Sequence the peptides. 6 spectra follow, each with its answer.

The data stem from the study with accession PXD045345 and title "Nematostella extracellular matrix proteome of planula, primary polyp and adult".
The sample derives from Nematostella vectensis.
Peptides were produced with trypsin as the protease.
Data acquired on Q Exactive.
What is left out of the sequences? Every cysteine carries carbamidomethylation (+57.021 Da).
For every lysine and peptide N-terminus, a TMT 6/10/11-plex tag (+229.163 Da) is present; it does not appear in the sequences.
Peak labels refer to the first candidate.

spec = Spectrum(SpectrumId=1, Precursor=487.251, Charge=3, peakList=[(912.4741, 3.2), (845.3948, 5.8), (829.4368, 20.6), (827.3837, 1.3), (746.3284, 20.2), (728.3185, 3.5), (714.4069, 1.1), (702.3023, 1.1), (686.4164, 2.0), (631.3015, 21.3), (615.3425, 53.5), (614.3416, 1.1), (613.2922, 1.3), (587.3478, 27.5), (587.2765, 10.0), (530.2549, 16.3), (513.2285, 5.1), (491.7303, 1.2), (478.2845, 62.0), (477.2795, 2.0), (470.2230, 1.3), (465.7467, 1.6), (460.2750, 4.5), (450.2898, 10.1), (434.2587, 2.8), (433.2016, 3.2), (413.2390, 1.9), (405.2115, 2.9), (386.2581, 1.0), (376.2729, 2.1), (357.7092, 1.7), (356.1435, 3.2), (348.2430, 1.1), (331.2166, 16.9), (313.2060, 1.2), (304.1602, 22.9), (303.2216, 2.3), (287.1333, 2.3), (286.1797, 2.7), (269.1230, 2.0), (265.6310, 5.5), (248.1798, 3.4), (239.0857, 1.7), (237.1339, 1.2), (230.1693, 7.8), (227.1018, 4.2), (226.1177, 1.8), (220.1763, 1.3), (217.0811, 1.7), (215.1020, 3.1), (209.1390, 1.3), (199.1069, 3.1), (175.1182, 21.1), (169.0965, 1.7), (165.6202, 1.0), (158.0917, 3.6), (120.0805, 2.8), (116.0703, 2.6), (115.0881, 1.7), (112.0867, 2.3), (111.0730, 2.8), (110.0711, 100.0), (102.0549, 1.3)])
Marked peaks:
| m/z | ion |
|---|---|
| 175.12 | y1 |
| 304.16 | y2 |
| 433.20 | y3 |
| 530.25 | y4 |
| 265.63 | y4^2 |
| 631.30 | y5 |
| 746.33 | y6 |
| 845.39 | y7 |
| 491.73 | y8^2 |
| 331.22 | b1 |
| 478.28 | b2 |
| 615.34 | b3 |
| 714.41 | b4 |
| 357.71 | b4^2 |
| 829.44 | b5 |
| 465.75 | b6^2 |
| 158.09 | y1-NH3 |
| 287.13 | y2-NH3 |
| 513.23 | y4-NH3 |
| 613.29 | y5-H2O |
| 728.32 | y6-H2O |
| 827.38 | y7-H2O |
| 460.28 | b2-H2O |
| 912.47 | b6-H2O |
| 303.22 | a1 |
| 450.29 | a2 |
| 587.35 | a3 |
| 686.42 | a4 |
| 199.11 | TP internal |
| 209.14 | HV-CO internal |
| 215.10 | VD internal |
| 217.08 | DT internal |
| 227.10 | PE internal |
| 237.13 | HV internal |
| 356.14 | PEE internal |
| 102.05 | immonium E |
| 110.07 | immonium H |
| 112.09 | immonium R-NH3 |
| 120.08 | immonium F |
| 230.17 | tag ion |
| 111.07 | immonium H iso1 |
Peptide call: TFHVDTPEER, probability 99%

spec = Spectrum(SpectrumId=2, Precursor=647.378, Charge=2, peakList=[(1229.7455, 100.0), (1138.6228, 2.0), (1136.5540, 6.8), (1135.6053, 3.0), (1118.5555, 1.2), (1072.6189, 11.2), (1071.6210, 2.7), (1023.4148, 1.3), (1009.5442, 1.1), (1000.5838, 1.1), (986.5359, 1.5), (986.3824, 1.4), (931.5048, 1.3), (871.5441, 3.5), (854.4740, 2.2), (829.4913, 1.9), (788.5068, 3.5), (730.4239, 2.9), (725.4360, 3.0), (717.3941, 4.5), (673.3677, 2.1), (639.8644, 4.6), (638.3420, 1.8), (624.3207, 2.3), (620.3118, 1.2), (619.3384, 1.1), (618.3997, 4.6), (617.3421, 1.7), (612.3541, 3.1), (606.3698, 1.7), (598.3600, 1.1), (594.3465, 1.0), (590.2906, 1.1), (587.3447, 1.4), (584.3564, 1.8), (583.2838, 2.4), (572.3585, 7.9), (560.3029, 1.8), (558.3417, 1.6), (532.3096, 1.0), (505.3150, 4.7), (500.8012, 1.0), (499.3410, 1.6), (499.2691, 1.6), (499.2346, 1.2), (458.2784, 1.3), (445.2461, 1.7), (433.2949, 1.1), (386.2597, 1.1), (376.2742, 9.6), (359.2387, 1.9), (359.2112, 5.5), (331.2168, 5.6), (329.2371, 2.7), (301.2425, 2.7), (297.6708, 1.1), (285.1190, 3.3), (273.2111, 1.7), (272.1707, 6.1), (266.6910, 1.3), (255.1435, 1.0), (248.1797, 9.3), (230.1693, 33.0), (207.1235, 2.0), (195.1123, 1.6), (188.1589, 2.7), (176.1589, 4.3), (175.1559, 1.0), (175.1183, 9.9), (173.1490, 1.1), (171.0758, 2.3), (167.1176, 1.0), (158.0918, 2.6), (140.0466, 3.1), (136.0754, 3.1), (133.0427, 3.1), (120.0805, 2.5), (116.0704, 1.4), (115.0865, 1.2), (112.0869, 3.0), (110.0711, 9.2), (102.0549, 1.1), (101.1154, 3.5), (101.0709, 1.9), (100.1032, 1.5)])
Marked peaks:
| m/z | ion |
|---|---|
| 376.27 | y1 |
| 505.32 | y2 |
| 618.40 | y3 |
| 788.51 | y5 |
| 359.21 | b1 |
| 871.54 | y6-CH4SO |
| 499.27 | b3-CH4SO |
| 612.35 | b4-CH4SO |
| 725.44 | b5-CH4SO |
| 854.47 | b6-CH4SO |
| 331.22 | a1 |
| 102.05 | immonium E |
| 230.17 | tag ion |
Peptide call: EM(+15.99)GIIEK, probability 90%

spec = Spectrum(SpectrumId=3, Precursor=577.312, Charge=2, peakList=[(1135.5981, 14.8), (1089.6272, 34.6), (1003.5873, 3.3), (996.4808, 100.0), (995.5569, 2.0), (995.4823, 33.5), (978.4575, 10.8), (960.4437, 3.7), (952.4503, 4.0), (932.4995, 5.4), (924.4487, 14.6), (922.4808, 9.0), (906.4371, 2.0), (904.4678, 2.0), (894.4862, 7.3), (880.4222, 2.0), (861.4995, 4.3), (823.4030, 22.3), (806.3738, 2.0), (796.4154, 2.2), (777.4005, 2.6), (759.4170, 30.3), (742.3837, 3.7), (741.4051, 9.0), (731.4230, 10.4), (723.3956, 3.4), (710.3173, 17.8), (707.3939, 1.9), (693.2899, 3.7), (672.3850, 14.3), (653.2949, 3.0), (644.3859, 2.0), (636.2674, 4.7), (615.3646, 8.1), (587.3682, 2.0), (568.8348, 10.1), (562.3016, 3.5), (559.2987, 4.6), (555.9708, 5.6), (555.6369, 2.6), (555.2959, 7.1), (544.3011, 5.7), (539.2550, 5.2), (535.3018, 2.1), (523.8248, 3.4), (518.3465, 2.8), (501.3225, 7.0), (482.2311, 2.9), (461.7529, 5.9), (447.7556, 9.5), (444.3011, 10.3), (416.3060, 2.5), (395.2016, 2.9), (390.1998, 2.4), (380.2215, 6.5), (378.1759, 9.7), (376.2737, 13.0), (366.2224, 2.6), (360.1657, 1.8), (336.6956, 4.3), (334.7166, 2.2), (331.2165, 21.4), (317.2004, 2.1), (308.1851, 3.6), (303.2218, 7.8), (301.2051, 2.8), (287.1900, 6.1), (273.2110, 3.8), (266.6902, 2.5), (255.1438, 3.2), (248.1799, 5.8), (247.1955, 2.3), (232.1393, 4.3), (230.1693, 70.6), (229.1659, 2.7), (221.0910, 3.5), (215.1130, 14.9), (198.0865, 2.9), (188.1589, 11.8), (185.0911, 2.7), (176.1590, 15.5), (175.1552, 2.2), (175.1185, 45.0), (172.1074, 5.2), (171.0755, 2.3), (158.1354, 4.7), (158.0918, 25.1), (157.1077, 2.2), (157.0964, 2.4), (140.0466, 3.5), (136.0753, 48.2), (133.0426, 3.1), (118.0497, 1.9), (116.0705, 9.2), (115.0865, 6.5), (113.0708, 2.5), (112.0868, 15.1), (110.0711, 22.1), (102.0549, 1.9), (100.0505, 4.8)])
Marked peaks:
| m/z | ion |
|---|---|
| 175.12 | y1 |
| 232.14 | y2 |
| 395.20 | y3 |
| 482.23 | y4 |
| 539.26 | y5 |
| 653.29 | y6 |
| 710.32 | y7 |
| 823.40 | y8 |
| 331.22 | b1 |
| 444.30 | b2 |
| 501.32 | b3 |
| 615.36 | b4 |
| 672.39 | b5 |
| 759.42 | b6 |
| 922.48 | b7 |
| 157.11 | y1-H2O |
| 158.09 | y1-NH3 |
| 215.11 | y2-NH3 |
| 378.18 | y3-NH3 |
| 636.27 | y6-NH3 |
| 693.29 | y7-NH3 |
| 806.37 | y8-NH3 |
| 741.41 | b6-H2O |
| 742.38 | b6-NH3 |
| 904.47 | b7-H2O |
| 303.22 | a1 |
| 416.31 | a2 |
| 587.37 | a4 |
| 644.39 | a5 |
| 731.42 | a6 |
| 894.49 | a7 |
| 112.09 | immonium R-NH3 |
| 136.08 | immonium Y |
| 230.17 | tag ion |
Peptide call: TLGNGSYGR, probability 99%

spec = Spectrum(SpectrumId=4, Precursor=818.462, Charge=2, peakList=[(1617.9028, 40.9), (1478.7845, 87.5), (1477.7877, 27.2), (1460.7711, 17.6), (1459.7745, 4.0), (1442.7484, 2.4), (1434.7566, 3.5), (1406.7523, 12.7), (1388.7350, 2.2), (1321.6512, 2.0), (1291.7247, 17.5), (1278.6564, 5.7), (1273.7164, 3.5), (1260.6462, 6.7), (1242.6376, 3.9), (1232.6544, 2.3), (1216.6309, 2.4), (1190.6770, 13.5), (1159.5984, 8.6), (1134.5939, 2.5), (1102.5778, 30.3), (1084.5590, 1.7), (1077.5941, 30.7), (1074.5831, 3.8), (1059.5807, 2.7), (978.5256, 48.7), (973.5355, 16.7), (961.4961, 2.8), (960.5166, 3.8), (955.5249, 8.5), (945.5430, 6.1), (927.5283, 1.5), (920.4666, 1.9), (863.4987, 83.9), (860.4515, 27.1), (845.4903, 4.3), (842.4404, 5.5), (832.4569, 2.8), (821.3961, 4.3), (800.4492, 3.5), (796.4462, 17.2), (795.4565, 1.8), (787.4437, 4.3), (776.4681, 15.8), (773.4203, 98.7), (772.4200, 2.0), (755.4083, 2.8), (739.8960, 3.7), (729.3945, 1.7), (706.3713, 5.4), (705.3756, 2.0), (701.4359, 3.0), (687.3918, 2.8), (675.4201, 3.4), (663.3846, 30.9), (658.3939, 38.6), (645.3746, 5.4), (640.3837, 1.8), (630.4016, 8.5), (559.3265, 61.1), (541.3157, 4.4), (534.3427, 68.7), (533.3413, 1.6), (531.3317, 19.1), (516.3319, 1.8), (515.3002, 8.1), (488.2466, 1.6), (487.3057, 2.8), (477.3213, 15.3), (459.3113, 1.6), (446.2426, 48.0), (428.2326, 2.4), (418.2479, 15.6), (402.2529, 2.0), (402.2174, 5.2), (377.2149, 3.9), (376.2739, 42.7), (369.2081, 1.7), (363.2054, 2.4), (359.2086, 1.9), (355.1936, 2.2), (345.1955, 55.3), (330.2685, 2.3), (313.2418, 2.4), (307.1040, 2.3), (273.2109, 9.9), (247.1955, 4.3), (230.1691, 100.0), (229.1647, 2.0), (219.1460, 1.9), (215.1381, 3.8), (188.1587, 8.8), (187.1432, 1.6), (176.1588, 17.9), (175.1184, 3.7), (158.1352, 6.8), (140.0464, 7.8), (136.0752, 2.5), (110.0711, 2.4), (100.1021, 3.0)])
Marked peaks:
| m/z | ion |
|---|---|
| 376.27 | y1 |
| 477.32 | y2 |
| 534.34 | y3 |
| 663.38 | y4 |
| 776.47 | y5 |
| 863.50 | y6 |
| 978.53 | y7 |
| 1077.59 | y8 |
| 1190.68 | y9 |
| 1291.72 | y10 |
| 345.20 | b1 |
| 446.24 | b2 |
| 559.33 | b3 |
| 658.39 | b4 |
| 773.42 | b5 |
| 860.45 | b6 |
| 973.54 | b7 |
| 1102.58 | b8 |
| 1159.60 | b9 |
| 1260.65 | b10 |
| 459.31 | y2-H2O |
| 516.33 | y3-H2O |
| 645.37 | y4-H2O |
| 845.49 | y6-H2O |
| 960.52 | y7-H2O |
| 961.50 | y7-NH3 |
| 1059.58 | y8-H2O |
| 1273.72 | y10-H2O |
| 428.23 | b2-H2O |
| 541.32 | b3-H2O |
| 640.38 | b4-H2O |
| 755.41 | b5-H2O |
| 842.44 | b6-H2O |
| 955.52 | b7-H2O |
| 1084.56 | b8-H2O |
| 1242.64 | b10-H2O |
| 418.25 | a2 |
| 531.33 | a3 |
| 630.40 | a4 |
| 832.46 | a6 |
| 945.54 | a7 |
| 1074.58 | a8 |
| 1232.65 | a10 |
| 187.14 | TL-CO internal |
| 215.14 | TL internal |
| 230.17 | tag ion |
Peptide call: DTLVDSLEGTK, probability 99%

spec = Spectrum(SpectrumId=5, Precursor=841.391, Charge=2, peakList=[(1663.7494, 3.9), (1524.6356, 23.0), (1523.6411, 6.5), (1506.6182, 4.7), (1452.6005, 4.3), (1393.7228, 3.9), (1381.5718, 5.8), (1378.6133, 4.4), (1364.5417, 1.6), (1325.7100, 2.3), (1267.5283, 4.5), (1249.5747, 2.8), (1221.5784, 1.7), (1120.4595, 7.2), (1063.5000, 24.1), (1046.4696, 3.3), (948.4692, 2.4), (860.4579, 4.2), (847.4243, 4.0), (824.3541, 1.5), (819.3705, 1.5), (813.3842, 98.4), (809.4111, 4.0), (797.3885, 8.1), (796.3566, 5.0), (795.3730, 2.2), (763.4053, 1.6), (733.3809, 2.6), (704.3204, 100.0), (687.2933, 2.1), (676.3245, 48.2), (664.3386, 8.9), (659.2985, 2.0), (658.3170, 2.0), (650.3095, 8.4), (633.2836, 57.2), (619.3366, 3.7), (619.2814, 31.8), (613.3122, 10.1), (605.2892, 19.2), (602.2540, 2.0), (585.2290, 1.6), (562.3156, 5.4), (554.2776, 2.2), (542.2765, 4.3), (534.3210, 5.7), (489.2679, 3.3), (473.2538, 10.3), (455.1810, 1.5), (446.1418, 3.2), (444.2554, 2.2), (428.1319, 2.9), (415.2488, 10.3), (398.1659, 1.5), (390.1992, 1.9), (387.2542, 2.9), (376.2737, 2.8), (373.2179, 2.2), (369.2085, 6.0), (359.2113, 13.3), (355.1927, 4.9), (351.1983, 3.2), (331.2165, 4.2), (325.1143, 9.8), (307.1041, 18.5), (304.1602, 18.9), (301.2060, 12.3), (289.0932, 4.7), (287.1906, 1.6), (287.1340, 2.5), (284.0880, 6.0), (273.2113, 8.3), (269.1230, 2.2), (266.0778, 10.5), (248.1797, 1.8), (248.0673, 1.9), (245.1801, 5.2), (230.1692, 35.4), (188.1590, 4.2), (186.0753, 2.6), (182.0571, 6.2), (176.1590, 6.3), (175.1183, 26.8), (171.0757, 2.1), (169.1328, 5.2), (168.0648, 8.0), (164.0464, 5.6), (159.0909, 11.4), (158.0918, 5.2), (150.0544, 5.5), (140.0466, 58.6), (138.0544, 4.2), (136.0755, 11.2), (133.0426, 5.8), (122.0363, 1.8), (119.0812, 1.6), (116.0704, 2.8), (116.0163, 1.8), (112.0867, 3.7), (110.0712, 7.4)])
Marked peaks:
| m/z | ion |
|---|---|
| 175.12 | y1 |
| 304.16 | y2 |
| 619.28 | y4 |
| 1120.46 | y10 |
| 1267.53 | y11 |
| 1381.57 | y12 |
| 301.21 | b1 |
| 415.25 | b2 |
| 562.32 | b3 |
| 619.34 | b4 |
| 733.38 | b6 |
| 847.42 | b7 |
| 948.47 | b8 |
| 1063.50 | b9 |
| 1249.57 | b10 |
| 1378.61 | b11 |
| 158.09 | y1-NH3 |
| 287.13 | y2-NH3 |
| 602.25 | y4-NH3 |
| 1364.54 | y12-NH3 |
| 1046.47 | b9-NH3 |
| 273.21 | a1 |
| 387.25 | a2 |
| 534.32 | a3 |
| 1221.58 | a10 |
| 112.09 | immonium R-NH3 |
| 159.09 | immonium W |
| 230.17 | tag ion |
Peptide call: ANFGGGNTDWEER, probability 99%

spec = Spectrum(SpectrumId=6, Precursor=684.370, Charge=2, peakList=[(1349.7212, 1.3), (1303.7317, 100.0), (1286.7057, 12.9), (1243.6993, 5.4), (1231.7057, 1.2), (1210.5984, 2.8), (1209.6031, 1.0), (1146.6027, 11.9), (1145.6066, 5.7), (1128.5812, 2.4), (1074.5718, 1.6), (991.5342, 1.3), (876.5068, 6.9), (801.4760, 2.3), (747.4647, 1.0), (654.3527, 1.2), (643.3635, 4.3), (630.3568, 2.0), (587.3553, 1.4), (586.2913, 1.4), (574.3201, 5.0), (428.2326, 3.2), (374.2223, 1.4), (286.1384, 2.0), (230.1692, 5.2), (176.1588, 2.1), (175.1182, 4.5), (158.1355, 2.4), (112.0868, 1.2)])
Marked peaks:
| m/z | ion |
|---|---|
| 175.12 | y1 |
| 747.46 | y4 |
| 876.51 | y5 |
| 991.53 | y6 |
| 428.23 | b2-CH4SO |
| 112.09 | immonium R-NH3 |
| 230.17 | tag ion |
Peptide call: M(+15.99)DENTKR, probability 90%